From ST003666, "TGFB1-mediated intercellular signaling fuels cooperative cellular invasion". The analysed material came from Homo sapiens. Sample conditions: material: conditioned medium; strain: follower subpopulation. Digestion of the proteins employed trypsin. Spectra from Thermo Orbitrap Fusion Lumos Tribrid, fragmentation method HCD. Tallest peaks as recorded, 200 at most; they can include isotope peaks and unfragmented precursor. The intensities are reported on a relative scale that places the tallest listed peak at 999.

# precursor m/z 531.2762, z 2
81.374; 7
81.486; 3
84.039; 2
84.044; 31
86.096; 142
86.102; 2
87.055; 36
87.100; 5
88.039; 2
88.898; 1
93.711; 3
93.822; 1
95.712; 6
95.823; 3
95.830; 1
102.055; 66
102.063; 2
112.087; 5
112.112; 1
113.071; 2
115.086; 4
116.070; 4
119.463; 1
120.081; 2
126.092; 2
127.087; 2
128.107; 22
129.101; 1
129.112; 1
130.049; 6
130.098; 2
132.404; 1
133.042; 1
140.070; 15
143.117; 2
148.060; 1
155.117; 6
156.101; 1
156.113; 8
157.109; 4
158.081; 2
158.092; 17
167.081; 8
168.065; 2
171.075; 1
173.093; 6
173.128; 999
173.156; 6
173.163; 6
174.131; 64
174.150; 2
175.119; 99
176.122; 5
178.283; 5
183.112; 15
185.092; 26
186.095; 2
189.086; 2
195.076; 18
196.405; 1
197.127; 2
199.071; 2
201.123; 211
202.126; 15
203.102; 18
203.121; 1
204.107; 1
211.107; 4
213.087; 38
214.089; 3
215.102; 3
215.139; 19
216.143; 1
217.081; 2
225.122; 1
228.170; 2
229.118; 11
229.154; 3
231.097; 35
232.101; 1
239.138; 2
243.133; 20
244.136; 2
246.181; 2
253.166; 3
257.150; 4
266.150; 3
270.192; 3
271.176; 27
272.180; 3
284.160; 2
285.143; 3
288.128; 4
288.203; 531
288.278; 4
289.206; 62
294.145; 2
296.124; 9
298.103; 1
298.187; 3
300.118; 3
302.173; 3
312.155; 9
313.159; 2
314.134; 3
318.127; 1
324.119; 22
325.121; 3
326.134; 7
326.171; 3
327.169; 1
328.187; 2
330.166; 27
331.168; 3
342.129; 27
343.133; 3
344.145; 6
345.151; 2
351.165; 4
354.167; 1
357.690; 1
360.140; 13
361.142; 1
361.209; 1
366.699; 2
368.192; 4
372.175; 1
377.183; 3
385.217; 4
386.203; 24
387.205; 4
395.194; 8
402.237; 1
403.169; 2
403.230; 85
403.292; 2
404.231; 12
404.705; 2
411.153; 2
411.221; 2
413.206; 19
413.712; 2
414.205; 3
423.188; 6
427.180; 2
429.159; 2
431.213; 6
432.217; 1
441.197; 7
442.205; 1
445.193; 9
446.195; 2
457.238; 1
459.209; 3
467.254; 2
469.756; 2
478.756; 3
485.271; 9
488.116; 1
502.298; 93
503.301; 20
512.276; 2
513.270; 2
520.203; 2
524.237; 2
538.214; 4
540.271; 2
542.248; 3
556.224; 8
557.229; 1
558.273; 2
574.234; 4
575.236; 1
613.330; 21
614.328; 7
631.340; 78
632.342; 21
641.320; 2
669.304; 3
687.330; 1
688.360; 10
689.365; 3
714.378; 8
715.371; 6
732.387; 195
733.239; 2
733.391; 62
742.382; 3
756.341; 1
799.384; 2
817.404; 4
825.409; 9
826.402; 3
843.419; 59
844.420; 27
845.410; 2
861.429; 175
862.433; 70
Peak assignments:
175.119  y1
288.203  y2
403.230  y3
502.298  y4
631.340  y5
732.387  y6
366.699  y6(2+)
861.429  y7
201.123  b2
330.166  b3
431.213  b4
157.109  y1-H2O
158.092  y1-NH3
270.192  y2-H2O
271.176  y2-NH3
385.217  y3-H2O
386.203  y3-NH3
485.271  y4-NH3
613.330  y5-H2O
714.378  y6-H2O
357.690  y6-H2O(2+)
843.419  y7-H2O
478.756  y8-H2O(2+)
183.112  b2-H2O
312.155  b3-H2O
413.206  b4-H2O
542.248  b5-H2O
756.341  b7-H2O
173.128  a2
302.173  a3
203.102  internal ET-CO
211.107  internal EV-H2O
213.087  internal ET-H2O
215.102  internal VD
215.139  internal LE-CO
225.122  internal LE-H2O
229.118  internal EV
231.097  internal ET
243.133  internal LE
326.134  internal EVD-H2O
328.187  internal VDL
342.129  internal ETE-H2O
344.145  internal EVD
360.140  internal ETE
445.193  internal TEVD
459.209  internal ETEV
84.044  imm E-H2O
86.096  imm L/I
88.039  imm D
102.055  imm E
112.087  imm R-NH3
129.112  imm R
87.100  imm L/I+i
174.131  a2+i
176.122  y1+i
202.126  b2+i
204.107  internal ET-CO+i
214.089  internal ET-H2O+i
216.143  internal LE-CO+i
232.101  internal ET+i
244.136  internal LE+i
272.180  y2-NH3+i
289.206  y2+i
313.159  b3-H2O+i
331.168  b3+i
343.133  internal ETE-H2O+i
345.151  internal EVD+i
361.142  internal ETE+i
387.205  y3-NH3+i
404.231  y3+i
414.205  b4-H2O+i
432.217  b4+i
446.195  internal TEVD+i
503.301  y4+i
614.328  y5-H2O+i
632.342  y5+i
733.391  y6+i
844.420  y7-H2O+i
862.433  y7+i
Match: SLETEVDLR [99%]
Molecular formula: C44H76N12O18; Theoretical neutral mass: 1060.5401 Da; Error: -2.1 ppm; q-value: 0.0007; Organism: Homo sapiens; Specificity: one end was not made by the enzyme